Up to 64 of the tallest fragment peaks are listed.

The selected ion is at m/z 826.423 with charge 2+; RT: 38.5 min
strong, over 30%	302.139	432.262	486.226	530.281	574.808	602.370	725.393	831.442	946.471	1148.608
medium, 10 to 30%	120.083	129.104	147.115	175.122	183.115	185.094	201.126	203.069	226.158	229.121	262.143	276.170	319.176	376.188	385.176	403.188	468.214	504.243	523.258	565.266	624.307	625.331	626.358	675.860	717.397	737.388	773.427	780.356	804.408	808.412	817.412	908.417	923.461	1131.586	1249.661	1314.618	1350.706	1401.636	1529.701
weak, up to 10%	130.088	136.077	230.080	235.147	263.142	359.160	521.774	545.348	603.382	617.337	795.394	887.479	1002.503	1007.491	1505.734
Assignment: SDVTTPKGELTFNDK (99%)
Mods: none
Share of listed intensity explained: 54%
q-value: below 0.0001
Source protein: Stress response regulator gls24 homolog (KII88_06070, A0AB35FZJ8)
Protein positions: 11-25
Residues the ladder does not order: S1-D2, P6-K7, G8-E9
Explained peaks: 120.083 is Imm-F, 129.104 is y1-H2O, 130.088 is y1-NH3, 147.115 is y1, 183.115 is internal VT-H2O, 201.126 is internal VT, 203.069 is b2, 226.158 is internal PK, 230.080 is internal ND, 262.143 is y2, 302.139 is b3, 359.160 is y3-NH3, 376.188 is y3, 385.176 is b4-H2O, 403.188 is b4, 486.226 is b5-H2O, 523.258 is y4, 574.808 is y10^2+, 624.307 is y5, 625.331 is y11^2+, 626.358 is internal PKGELT, 675.860 is y12^2+, 725.393 is y13^2+, 737.388 is y6, 817.412 is precursor-H2O^2+, 923.461 is y8, 1131.586 is y10-NH3, 1148.608 is y10, 1249.661 is y11, 1350.706 is y12, 1505.734 is b14

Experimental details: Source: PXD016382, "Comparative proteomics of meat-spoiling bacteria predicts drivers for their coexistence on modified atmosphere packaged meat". Sample details: material: bacterial cells; medium: meat simulation medium; time: exponential growth phase. For digestion, trypsin was used. Fragmentation was carried out by HCD, with Q Exactive HF-X as the instrument.